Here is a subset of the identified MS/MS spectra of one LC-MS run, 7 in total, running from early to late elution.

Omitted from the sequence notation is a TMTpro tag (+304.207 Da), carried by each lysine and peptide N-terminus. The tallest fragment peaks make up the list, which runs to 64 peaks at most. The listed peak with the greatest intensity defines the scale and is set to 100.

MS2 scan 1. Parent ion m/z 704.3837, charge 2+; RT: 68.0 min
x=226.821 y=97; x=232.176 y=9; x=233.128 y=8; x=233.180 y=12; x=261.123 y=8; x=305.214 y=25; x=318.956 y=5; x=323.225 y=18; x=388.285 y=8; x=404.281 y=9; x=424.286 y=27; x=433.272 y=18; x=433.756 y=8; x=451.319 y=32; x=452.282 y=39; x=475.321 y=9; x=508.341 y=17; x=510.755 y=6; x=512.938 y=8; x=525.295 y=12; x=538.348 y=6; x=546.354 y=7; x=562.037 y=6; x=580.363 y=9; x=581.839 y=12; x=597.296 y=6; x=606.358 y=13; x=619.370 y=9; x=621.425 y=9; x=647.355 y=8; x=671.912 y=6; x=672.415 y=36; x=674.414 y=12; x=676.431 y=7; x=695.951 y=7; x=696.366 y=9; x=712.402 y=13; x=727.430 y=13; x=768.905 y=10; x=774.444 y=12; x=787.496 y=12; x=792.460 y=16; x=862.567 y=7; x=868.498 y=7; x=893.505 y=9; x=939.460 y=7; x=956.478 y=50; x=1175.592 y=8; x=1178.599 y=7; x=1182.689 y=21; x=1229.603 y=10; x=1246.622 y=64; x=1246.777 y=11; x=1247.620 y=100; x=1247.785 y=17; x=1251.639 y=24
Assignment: FPYVGTTYR [fairly confident, 95%]
Monoisotopic mass: 1406.7519 Da
Stretches of unproven order: P2-Y3, T6-R9
Fragment ions:
x=226.821 y=97 [none]; x=232.176 y=9 [none]; x=233.128 y=8 [none]; x=233.180 y=12 [none]; x=261.123 y=8 [none]; x=305.214 y=25 [intact tag]; x=318.956 y=5 [none]; x=323.225 y=18 [none]; x=388.285 y=8 [none]; x=404.281 y=9 [none]; x=424.286 y=27 [a1]; x=433.272 y=18 [none]; x=433.756 y=8 [none]; x=451.319 y=32 [none]; x=452.282 y=39 [b1]; x=475.321 y=9 [none]; x=508.341 y=17 [none]; x=510.755 y=6 [none]; x=512.938 y=8 [none]; x=525.295 y=12 [none]; x=538.348 y=6 [none]; x=546.354 y=7 [none]; x=562.037 y=6 [none]; x=580.363 y=9 [none]; x=581.839 y=12 [none]; x=597.296 y=6 [y5]; x=606.358 y=13 [none]; x=619.370 y=9 [none]; x=621.425 y=9 [none]; x=647.355 y=8 [none]; x=671.912 y=6 [none]; x=672.415 y=36 [none]; x=674.414 y=12 [none]; x=676.431 y=7 [none]; x=695.951 y=7 [none]; x=696.366 y=9 [y6]; x=712.402 y=13 [b3]; x=727.430 y=13 [none]; x=768.905 y=10 [none]; x=774.444 y=12 [none]; x=787.496 y=12 [none]; x=792.460 y=16 [none]; x=862.567 y=7 [none]; x=868.498 y=7 [b5]; x=893.505 y=9 [none]; x=939.460 y=7 [y8-NH3]; x=956.478 y=50 [y8]; x=1175.592 y=8 [none]; x=1178.599 y=7 [none]; x=1182.689 y=21 [none]; x=1229.603 y=10 [none]; x=1246.622 y=64 [none]; x=1246.777 y=11 [none]; x=1247.620 y=100 [none]; x=1247.785 y=17 [none]; x=1251.639 y=24 [none]
Likely also present: QLQLIGK, 2+, precursor 704.46. Ions: y1 451.319, y2 508.341, b2 546.354, y3 621.425, b3 674.414, b4 787.496, y5 862.567

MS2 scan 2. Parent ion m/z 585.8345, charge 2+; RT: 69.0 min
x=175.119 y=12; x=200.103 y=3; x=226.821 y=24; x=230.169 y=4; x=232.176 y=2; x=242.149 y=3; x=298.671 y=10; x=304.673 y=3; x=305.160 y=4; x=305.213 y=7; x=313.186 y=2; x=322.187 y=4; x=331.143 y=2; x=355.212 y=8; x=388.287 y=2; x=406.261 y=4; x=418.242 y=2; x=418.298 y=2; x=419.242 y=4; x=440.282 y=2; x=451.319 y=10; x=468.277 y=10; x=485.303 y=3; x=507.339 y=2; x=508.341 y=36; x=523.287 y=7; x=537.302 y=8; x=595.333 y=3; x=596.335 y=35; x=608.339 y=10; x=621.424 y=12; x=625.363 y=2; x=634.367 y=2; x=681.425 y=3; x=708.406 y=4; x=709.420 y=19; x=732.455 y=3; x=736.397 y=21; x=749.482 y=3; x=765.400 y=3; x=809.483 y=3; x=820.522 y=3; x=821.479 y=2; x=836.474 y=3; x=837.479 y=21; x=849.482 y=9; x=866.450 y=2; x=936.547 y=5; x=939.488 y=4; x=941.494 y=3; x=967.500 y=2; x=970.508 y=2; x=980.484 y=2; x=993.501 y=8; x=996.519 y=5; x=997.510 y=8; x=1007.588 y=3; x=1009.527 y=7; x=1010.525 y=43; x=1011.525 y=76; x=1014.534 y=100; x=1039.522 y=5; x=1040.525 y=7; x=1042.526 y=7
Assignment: TMAQLFR [fairly confident, 90%]
Monoisotopic mass: 1169.6552 Da
Stretches of unproven order: none
Fragment ions:
x=175.119 y=12 [y1]; x=200.103 y=3 [none]; x=226.821 y=24 [none]; x=230.169 y=4 [none]; x=232.176 y=2 [none]; x=242.149 y=3 [none]; x=298.671 y=10 [none]; x=304.673 y=3 [none]; x=305.160 y=4 [y2-NH3]; x=305.213 y=7 [intact tag]; x=313.186 y=2 [none]; x=322.187 y=4 [y2]; x=331.143 y=2 [none]; x=355.212 y=8 [none]; x=388.287 y=2 [none]; x=406.261 y=4 [b1]; x=418.242 y=2 [y3-NH3]; x=418.298 y=2 [none]; x=419.242 y=4 [none]; x=440.282 y=2 [none]; x=451.319 y=10 [none]; x=468.277 y=10 [none]; x=485.303 y=3 [none]; x=507.339 y=2 [none]; x=508.341 y=36 [none]; x=523.287 y=7 [none]; x=537.302 y=8 [b2]; x=595.333 y=3 [none]; x=596.335 y=35 [none]; x=608.339 y=10 [b3]; x=621.424 y=12 [none]; x=625.363 y=2 [none]; x=634.367 y=2 [y5]; x=681.425 y=3 [none]; x=708.406 y=4 [a4]; x=709.420 y=19 [none]; x=732.455 y=3 [none]; x=736.397 y=21 [b4]; x=749.482 y=3 [none]; x=765.400 y=3 [y6]; x=809.483 y=3 [none]; x=820.522 y=3 [none]; x=821.479 y=2 [none]; x=836.474 y=3 [none]; x=837.479 y=21 [none]; x=849.482 y=9 [b5]; x=866.450 y=2 [none]; x=936.547 y=5 [none]; x=939.488 y=4 [none]; x=941.494 y=3 [none]; x=967.500 y=2 [none]; x=970.508 y=2 [none]; x=980.484 y=2 [none]; x=993.501 y=8 [none]; x=996.519 y=5 [none]; x=997.510 y=8 [none]; x=1007.588 y=3 [none]; x=1009.527 y=7 [none]; x=1010.525 y=43 [none]; x=1011.525 y=76 [none]; x=1014.534 y=100 [none]; x=1039.522 y=5 [none]; x=1040.525 y=7 [none]; x=1042.526 y=7 [none]
Likely also present: YQLQVAQLGK, 3+, precursor 586.03. Ions: y1 451.319, y2 508.341, b2 596.335, y3 621.424, b3 709.420, y4 749.482, y5 820.522, b4 837.479, b5 936.547, b6 1007.588

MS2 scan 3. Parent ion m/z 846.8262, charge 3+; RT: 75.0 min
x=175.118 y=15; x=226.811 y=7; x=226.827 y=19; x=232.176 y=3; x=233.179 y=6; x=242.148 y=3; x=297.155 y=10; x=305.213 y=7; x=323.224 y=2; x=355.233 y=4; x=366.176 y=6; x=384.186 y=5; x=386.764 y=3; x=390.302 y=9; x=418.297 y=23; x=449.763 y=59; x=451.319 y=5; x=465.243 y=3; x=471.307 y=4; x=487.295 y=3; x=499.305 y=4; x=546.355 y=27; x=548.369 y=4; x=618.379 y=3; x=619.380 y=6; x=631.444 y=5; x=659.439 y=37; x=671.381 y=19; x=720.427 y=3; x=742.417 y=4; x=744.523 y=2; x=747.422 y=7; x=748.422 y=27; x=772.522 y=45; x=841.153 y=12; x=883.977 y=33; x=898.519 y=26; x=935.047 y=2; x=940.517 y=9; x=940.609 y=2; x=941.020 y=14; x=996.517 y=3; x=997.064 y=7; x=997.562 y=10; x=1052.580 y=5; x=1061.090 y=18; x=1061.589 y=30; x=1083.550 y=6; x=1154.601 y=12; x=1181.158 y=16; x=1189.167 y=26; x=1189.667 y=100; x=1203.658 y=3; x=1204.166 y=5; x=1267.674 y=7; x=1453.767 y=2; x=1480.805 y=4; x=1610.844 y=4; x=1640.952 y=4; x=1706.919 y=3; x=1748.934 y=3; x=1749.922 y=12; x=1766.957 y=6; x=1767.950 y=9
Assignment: LQIIPAQSVIASDARPSQAIR [fairly confident, 90%]
Monoisotopic mass: 2537.4614 Da
Stretches of unproven order: P5-A6, Q7-D13, A14-R15, P16-S17, Q18-I20
Fragment ions:
x=175.118 y=15 [y1]; x=226.811 y=7 [none]; x=226.827 y=19 [none]; x=232.176 y=3 [none]; x=233.179 y=6 [none]; x=242.148 y=3 [internal QI]; x=297.155 y=10 [internal PAQ]; x=305.213 y=7 [intact tag]; x=323.224 y=2 [none]; x=355.233 y=4 [internal QII]; x=366.176 y=6 [none]; x=384.186 y=5 [internal PAQS]; x=386.764 y=3 [none]; x=390.302 y=9 [a1]; x=418.297 y=23 [b1]; x=449.763 y=59 [y8²⁺]; x=451.319 y=5 [none]; x=465.243 y=3 [none]; x=471.307 y=4 [none]; x=487.295 y=3 [y4]; x=499.305 y=4 [none]; x=546.355 y=27 [b2]; x=548.369 y=4 [none]; x=618.379 y=3 [none]; x=619.380 y=6 [none]; x=631.444 y=5 [a3]; x=659.439 y=37 [b3]; x=671.381 y=19 [y6]; x=720.427 y=3 [none]; x=742.417 y=4 [none]; x=744.523 y=2 [a4]; x=747.422 y=7 [none]; x=748.422 y=27 [none]; x=772.522 y=45 [b4]; x=841.153 y=12 [prec-NH3³⁺]; x=883.977 y=33 [y17²⁺]; x=898.519 y=26 [y8]; x=935.047 y=2 [none]; x=940.517 y=9 [y18²⁺]; x=940.609 y=2 [b6]; x=941.020 y=14 [y18²⁺ iso1]; x=996.517 y=3 [y9-NH3]; x=997.064 y=7 [y19²⁺]; x=997.562 y=10 [y19²⁺ iso1]; x=1052.580 y=5 [y20-NH3²⁺]; x=1061.090 y=18 [y20²⁺]; x=1061.589 y=30 [y20²⁺ iso1]; x=1083.550 y=6 [y10-NH3]; x=1154.601 y=12 [none]; x=1181.158 y=16 [none]; x=1189.167 y=26 [none]; x=1189.667 y=100 [none]; x=1203.658 y=3 [none]; x=1204.166 y=5 [none]; x=1267.674 y=7 [y12-NH3]; x=1453.767 y=2 [y14-NH3]; x=1480.805 y=4 [none]; x=1610.844 y=4 [none]; x=1640.952 y=4 [b13]; x=1706.919 y=3 [none]; x=1748.934 y=3 [y17-H2O]; x=1749.922 y=12 [y17-NH3]; x=1766.957 y=6 [y17]; x=1767.950 y=9 [y17 iso1]

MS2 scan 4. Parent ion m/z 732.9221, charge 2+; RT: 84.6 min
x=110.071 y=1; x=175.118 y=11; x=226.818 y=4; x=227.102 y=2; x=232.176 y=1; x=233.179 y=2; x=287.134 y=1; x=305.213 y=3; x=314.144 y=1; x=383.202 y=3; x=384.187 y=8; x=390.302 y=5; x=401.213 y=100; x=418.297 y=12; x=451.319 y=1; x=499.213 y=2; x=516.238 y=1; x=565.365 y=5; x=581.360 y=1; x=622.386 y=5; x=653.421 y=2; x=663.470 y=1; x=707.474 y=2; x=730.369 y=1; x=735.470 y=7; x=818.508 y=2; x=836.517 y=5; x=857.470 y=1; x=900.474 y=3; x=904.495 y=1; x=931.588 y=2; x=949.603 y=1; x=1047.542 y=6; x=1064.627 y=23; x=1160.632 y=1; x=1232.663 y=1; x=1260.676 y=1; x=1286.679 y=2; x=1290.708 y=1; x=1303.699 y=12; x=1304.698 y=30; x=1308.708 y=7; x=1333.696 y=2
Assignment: LFGLTIDPER [confident, 99%]
Monoisotopic mass: 1463.8309 Da
Stretches of unproven order: P8-E9
Fragment ions:
x=110.071 y=1 [none]; x=175.118 y=11 [y1]; x=226.818 y=4 [none]; x=227.102 y=2 [internal PE]; x=232.176 y=1 [none]; x=233.179 y=2 [none]; x=287.134 y=1 [y2-NH3]; x=305.213 y=3 [intact tag]; x=314.144 y=1 [none]; x=383.202 y=3 [y3-H2O]; x=384.187 y=8 [y3-NH3]; x=390.302 y=5 [a1]; x=401.213 y=100 [y3]; x=418.297 y=12 [b1]; x=451.319 y=1 [none]; x=499.213 y=2 [y4-NH3]; x=516.238 y=1 [y4]; x=565.365 y=5 [b2]; x=581.360 y=1 [none]; x=622.386 y=5 [b3]; x=653.421 y=2 [none]; x=663.470 y=1 [none]; x=707.474 y=2 [a4]; x=730.369 y=1 [y6]; x=735.470 y=7 [b4]; x=818.508 y=2 [b5-H2O]; x=836.517 y=5 [b5]; x=857.470 y=1 [none]; x=900.474 y=3 [y8]; x=904.495 y=1 [none]; x=931.588 y=2 [b6-H2O]; x=949.603 y=1 [b6]; x=1047.542 y=6 [y9]; x=1064.627 y=23 [b7]; x=1160.632 y=1 [none]; x=1232.663 y=1 [none]; x=1260.676 y=1 [none]; x=1286.679 y=2 [none]; x=1290.708 y=1 [none]; x=1303.699 y=12 [none]; x=1304.698 y=30 [none]; x=1308.708 y=7 [none]; x=1333.696 y=2 [none]

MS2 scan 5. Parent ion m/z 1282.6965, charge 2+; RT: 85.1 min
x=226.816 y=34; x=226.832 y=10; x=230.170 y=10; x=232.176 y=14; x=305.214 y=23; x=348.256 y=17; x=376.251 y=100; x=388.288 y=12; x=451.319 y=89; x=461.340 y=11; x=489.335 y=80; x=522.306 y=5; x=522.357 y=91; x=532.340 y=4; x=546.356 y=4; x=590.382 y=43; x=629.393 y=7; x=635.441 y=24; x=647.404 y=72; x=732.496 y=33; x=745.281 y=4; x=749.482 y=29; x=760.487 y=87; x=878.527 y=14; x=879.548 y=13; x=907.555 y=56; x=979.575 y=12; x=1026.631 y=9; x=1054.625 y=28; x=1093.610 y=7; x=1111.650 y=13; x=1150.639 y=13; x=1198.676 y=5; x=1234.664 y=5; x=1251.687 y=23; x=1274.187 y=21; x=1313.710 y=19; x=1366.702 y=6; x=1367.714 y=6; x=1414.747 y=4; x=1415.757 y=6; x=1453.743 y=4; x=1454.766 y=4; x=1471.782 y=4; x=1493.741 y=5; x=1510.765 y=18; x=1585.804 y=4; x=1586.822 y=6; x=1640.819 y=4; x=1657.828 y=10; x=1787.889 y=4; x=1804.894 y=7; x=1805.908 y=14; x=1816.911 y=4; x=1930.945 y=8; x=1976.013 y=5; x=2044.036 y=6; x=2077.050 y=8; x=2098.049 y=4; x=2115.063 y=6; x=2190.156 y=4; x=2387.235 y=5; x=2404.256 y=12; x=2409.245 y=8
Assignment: AITGIFFGSDTGNTENIAK [confident, 99%]
Monoisotopic mass: 2563.3779 Da
Stretches of unproven order: none
Fragment ions:
x=226.816 y=34 [none]; x=226.832 y=10 [none]; x=230.170 y=10 [none]; x=232.176 y=14 [none]; x=305.214 y=23 [intact tag]; x=348.256 y=17 [a1]; x=376.251 y=100 [b1]; x=388.288 y=12 [none]; x=451.319 y=89 [y1]; x=461.340 y=11 [a2]; x=489.335 y=80 [b2]; x=522.306 y=5 [none]; x=522.357 y=91 [y2]; x=532.340 y=4 [none]; x=546.356 y=4 [none]; x=590.382 y=43 [b3]; x=629.393 y=7 [b4-H2O]; x=635.441 y=24 [y3]; x=647.404 y=72 [b4]; x=732.496 y=33 [a5]; x=745.281 y=4 [none]; x=749.482 y=29 [y4]; x=760.487 y=87 [b5]; x=878.527 y=14 [y5]; x=879.548 y=13 [none]; x=907.555 y=56 [b6]; x=979.575 y=12 [y6]; x=1026.631 y=9 [a7]; x=1054.625 y=28 [b7]; x=1093.610 y=7 [y7]; x=1111.650 y=13 [b8]; x=1150.639 y=13 [y8]; x=1198.676 y=5 [b9]; x=1234.664 y=5 [y9-NH3]; x=1251.687 y=23 [y9]; x=1274.187 y=21 [prec-NH3²⁺]; x=1313.710 y=19 [b10]; x=1366.702 y=6 [y10]; x=1367.714 y=6 [y10 iso1]; x=1414.747 y=4 [b11]; x=1415.757 y=6 [b11 iso1]; x=1453.743 y=4 [y11]; x=1454.766 y=4 [none]; x=1471.782 y=4 [b12]; x=1493.741 y=5 [y12-NH3]; x=1510.765 y=18 [y12]; x=1585.804 y=4 [b13]; x=1586.822 y=6 [none]; x=1640.819 y=4 [y13-NH3]; x=1657.828 y=10 [y13]; x=1787.889 y=4 [y14-NH3]; x=1804.894 y=7 [y14]; x=1805.908 y=14 [y14 iso1]; x=1816.911 y=4 [none]; x=1930.945 y=8 [none]; x=1976.013 y=5 [none]; x=2044.036 y=6 [none]; x=2077.050 y=8 [none]; x=2098.049 y=4 [none]; x=2115.063 y=6 [none]; x=2190.156 y=4 [none]; x=2387.235 y=5 [none]; x=2404.256 y=12 [none]; x=2409.245 y=8 [none]

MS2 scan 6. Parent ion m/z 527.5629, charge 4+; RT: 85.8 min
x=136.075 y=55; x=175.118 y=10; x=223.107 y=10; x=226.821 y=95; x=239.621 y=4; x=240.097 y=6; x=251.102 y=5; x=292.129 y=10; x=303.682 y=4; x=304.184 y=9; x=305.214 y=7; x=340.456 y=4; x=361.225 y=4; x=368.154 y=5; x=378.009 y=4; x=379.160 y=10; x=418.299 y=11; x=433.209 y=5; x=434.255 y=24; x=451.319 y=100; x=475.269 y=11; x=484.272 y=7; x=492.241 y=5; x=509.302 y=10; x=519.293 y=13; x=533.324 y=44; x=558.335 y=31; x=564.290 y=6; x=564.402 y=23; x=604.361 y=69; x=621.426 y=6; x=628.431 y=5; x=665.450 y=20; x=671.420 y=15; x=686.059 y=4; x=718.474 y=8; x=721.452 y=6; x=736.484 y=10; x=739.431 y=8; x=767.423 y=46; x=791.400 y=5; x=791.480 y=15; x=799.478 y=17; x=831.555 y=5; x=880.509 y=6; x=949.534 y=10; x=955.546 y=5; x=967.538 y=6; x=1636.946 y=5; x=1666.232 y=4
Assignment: EVAYLSYQLATIK [confident, 99%]
Monoisotopic mass: 2106.2222 Da
Stretches of unproven order: Y7-L9
Fragment ions:
x=136.075 y=55 [imm(Y)]; x=175.118 y=10 [none]; x=223.107 y=10 [internal SY-CO]; x=226.821 y=95 [none]; x=239.621 y=4 [none]; x=240.097 y=6 [none]; x=251.102 y=5 [internal SY]; x=292.129 y=10 [internal YQ]; x=303.682 y=4 [none]; x=304.184 y=9 [none]; x=305.214 y=7 [intact tag]; x=340.456 y=4 [none]; x=361.225 y=4 [none]; x=368.154 y=5 [none]; x=378.009 y=4 [none]; x=379.160 y=10 [internal SYQ]; x=418.299 y=11 [none]; x=433.209 y=5 [none]; x=434.255 y=24 [b1]; x=451.319 y=100 [y1]; x=475.269 y=11 [none]; x=484.272 y=7 [none]; x=492.241 y=5 [internal LSYQ]; x=509.302 y=10 [none]; x=519.293 y=13 [none]; x=533.324 y=44 [b2]; x=558.335 y=31 [none]; x=564.290 y=6 [none]; x=564.402 y=23 [y2]; x=604.361 y=69 [b3]; x=621.426 y=6 [none]; x=628.431 y=5 [none]; x=665.450 y=20 [y3]; x=671.420 y=15 [none]; x=686.059 y=4 [none]; x=718.474 y=8 [y4-H2O]; x=721.452 y=6 [none]; x=736.484 y=10 [y4]; x=739.431 y=8 [a4]; x=767.423 y=46 [b4]; x=791.400 y=5 [none]; x=791.480 y=15 [none]; x=799.478 y=17 [none]; x=831.555 y=5 [y5-H2O]; x=880.509 y=6 [b5]; x=949.534 y=10 [b6-H2O]; x=955.546 y=5 [none]; x=967.538 y=6 [b6]; x=1636.946 y=5 [none]; x=1666.232 y=4 [none]

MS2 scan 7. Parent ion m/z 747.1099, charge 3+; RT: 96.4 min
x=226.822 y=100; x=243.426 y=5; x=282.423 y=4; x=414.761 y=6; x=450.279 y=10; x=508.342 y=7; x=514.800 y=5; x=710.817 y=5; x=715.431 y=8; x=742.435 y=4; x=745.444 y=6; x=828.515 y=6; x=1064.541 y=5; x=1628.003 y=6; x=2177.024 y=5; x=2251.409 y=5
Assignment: EPAILAEISGIVSFGK [fairly confident, 90%]
Monoisotopic mass: 2238.3121 Da
Stretches of unproven order: E1-I4, A6-V12, S13-F14, G15-K16
Fragment ions:
x=226.822 y=100 [none]; x=243.426 y=5 [none]; x=282.423 y=4 [none]; x=414.761 y=6 [none]; x=450.279 y=10 [none]; x=508.342 y=7 [y2]; x=514.800 y=5 [none]; x=710.817 y=5 [none]; x=715.431 y=8 [b4]; x=742.435 y=4 [y4]; x=745.444 y=6 [none]; x=828.515 y=6 [b5]; x=1064.541 y=5 [none]; x=1628.003 y=6 [none]; x=2177.024 y=5 [none]; x=2251.409 y=5 [none]

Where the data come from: For digestion, trypsin was used. The instrument in this experiment was Orbitrap Fusion Lumos.